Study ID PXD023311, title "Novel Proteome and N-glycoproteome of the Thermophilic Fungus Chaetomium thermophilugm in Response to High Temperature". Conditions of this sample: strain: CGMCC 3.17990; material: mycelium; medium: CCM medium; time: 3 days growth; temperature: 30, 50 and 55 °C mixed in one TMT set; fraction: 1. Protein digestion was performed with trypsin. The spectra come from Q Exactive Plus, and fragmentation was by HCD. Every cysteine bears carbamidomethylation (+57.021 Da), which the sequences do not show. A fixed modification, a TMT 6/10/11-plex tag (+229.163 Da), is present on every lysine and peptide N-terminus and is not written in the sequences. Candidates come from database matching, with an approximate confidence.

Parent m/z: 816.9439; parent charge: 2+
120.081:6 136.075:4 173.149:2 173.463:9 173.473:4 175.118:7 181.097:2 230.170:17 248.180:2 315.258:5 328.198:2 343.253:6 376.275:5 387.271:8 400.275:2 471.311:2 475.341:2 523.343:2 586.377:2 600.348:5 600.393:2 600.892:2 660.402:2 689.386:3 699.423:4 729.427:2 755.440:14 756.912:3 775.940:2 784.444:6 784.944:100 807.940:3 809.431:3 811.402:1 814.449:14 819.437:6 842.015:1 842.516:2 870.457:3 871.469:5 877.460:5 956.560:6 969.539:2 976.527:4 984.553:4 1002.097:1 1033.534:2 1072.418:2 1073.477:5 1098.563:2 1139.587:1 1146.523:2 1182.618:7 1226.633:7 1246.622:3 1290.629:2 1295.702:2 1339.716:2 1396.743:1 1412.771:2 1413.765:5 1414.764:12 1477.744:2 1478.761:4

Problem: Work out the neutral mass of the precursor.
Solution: With 1.00728 as the proton mass, (m/z − 1.00728) × 2 = 1631.873 Da.

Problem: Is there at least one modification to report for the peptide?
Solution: Yes. Reportable: oxidation on M9.

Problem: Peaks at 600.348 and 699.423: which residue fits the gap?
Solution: Peak-to-peak difference 99.075; matches valine (V), residue mass 99.068.

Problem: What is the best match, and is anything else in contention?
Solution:
#1 LGAEVDGIM[+15.9949]DLVR - 99%

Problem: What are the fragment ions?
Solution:
  175.118 y1
  230.170 cleaved tag
  315.258 a1
  343.253 b1
  387.271 y3
  400.275 b2
  471.311 b3
  600.348 b4
  699.423 b5
  755.440 y7-CH4SO
  784.944 parent-CH4SO^2
  807.940 parent-H2O^2
  814.449 b6
  819.437 y7
  871.469 b7
  956.560 a8
  969.539 y9-CH4SO
  984.553 b8
  1033.534 y9
  1182.618 b10-CH4SO
  1226.633 y12-CH4SO
  1246.622 b10
  1290.629 y12
  1295.702 b11-CH4SO